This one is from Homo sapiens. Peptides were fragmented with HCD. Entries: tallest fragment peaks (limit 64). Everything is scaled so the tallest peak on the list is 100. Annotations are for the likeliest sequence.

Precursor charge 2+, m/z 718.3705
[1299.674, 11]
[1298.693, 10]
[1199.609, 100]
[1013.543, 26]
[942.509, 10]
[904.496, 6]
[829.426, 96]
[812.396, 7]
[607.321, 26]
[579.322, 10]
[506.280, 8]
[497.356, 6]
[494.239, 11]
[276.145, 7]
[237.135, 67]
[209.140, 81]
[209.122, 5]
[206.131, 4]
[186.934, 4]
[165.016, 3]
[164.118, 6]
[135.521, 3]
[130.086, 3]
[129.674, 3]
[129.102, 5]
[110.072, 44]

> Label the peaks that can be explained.
* 110.07 = imm(H)
* 209.14 = a2
* 237.14 = b2
* 276.15 = b3-H2O
* 494.24 = b5
* 506.28 = y4
* 579.32 = a6
* 607.32 = b6
* 812.40 = y7-NH3
* 829.43 = y7
* 942.51 = y8
* 1013.54 = y9
* 1199.61 = y11
* 1298.69 = y12

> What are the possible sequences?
{"HVGEALPPEMVTR": "99%"}

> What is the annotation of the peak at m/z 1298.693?
The signal at m/z 1298.693 is annotated y12: the last 12 residues (VGEALPPEMVTR), charge 1+.

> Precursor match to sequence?
We calculate m/z 718.3717, so the error is -1.7 ppm.